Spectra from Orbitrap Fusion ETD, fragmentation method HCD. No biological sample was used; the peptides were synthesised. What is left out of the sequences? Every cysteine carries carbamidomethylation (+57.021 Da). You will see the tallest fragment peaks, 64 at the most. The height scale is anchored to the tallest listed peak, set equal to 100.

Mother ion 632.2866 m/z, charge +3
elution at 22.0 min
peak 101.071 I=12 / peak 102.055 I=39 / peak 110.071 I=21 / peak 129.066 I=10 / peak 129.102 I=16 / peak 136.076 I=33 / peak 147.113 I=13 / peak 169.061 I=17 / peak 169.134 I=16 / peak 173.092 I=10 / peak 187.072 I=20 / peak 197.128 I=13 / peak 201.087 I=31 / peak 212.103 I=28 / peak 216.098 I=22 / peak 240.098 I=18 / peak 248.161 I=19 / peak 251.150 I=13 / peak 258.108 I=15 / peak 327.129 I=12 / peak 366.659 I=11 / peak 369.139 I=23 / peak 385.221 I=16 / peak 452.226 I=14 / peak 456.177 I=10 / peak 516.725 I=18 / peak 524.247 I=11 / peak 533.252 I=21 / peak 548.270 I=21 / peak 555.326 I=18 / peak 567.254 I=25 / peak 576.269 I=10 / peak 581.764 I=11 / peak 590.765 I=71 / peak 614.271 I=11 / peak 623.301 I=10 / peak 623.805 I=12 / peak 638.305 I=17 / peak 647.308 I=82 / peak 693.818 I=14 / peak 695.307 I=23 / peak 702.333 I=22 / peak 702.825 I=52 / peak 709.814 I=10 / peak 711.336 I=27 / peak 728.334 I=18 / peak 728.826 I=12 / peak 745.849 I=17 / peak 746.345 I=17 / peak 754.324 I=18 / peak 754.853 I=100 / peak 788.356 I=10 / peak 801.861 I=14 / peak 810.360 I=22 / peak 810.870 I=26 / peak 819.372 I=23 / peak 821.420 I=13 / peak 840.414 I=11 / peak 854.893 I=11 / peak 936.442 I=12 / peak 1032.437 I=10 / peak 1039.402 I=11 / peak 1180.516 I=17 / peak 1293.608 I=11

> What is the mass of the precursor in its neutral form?
The m/z less the proton mass (1.00728), all multiplied by 3, is 1893.838 Da.

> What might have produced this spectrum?
EGAESQLDEDEHGLHTK
Certainty: 99%

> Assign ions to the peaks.
101.071: Imm-Q, 102.055: a1, 110.071: Imm-H, 129.066: internal-GA, 129.102: y1-18, 147.113: y1, 169.061: b2-18, 173.092: internal-AE-28, 187.072: b2, 201.087: internal-AE, 216.098: internal-SQ, 240.098: b3-18, 248.161: y2, 251.150: internal-LH, 258.108: b3, 369.139: b4-18, 385.221: y3, 456.177: b5-18, 524.247: y9-18^2+, 533.252: y9^2+, 555.326: y5, 581.764: y10-18^2+, 590.765: y10^2+, 638.305: y11-18^2+, 647.308: y11^2+, 702.333: y12-18^2+, 702.825: y12-17^2+, 711.336: y12^2+, 745.849: y13-18^2+, 746.345: y13-17^2+, 754.853: y13^2+, 819.372: y14^2+, 821.420: y7, 854.893: y15^2+, 1180.516: y10, 1293.608: y11

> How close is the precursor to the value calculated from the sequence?
Calculated m/z 632.2853 implies an error of +2.1 ppm.